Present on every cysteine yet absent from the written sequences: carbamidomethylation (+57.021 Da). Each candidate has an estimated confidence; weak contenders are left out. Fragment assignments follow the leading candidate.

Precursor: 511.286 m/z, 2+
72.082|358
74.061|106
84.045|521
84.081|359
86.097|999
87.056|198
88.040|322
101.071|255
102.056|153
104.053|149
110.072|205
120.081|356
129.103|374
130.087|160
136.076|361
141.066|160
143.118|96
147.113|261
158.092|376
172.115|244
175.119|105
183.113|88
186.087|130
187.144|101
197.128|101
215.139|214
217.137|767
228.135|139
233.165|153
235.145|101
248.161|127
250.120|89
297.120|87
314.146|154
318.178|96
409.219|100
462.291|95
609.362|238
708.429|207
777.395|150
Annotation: 147.11 = y1 +K, 248.16 = y2 +T, 462.29 = y4 +TL, 609.36 = y5 +F, 708.43 = y6 +V, 186.09 = b2 +NA, 314.15 = b3 +Q, 129.10 = y1-H2O, 130.09 = y1-NH3, 297.12 = b3-NH3, 87.06 = a1, 158.09 = a2, 187.14 = TL-CO internal, 197.13 = TL-H2O internal, 215.14 = TL internal, 228.14 = QV internal, 72.08 = V immonium, 74.06 = T immonium, 84.05 = Q-NH3 immonium, 84.08 = K-NH3 immonium, 86.10 = L/I immonium, 101.07 = Q immonium, 120.08 = F immonium
Proposed sequence: NAQVFTLTK
Probability: 99%
Modifications: none
Formula: C46H76N12O14
Calculated monoisotopic mass: 1020.5604 Da
Matched intensity: 64%
Backbone bonds with an ion: 6 of 8
Measured neutral mass: 1020.557 Da

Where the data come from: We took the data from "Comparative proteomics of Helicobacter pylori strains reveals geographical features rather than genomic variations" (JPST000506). The sample: organism: Helicobacter pylori. Enzyme used for proteolysis: trypsin.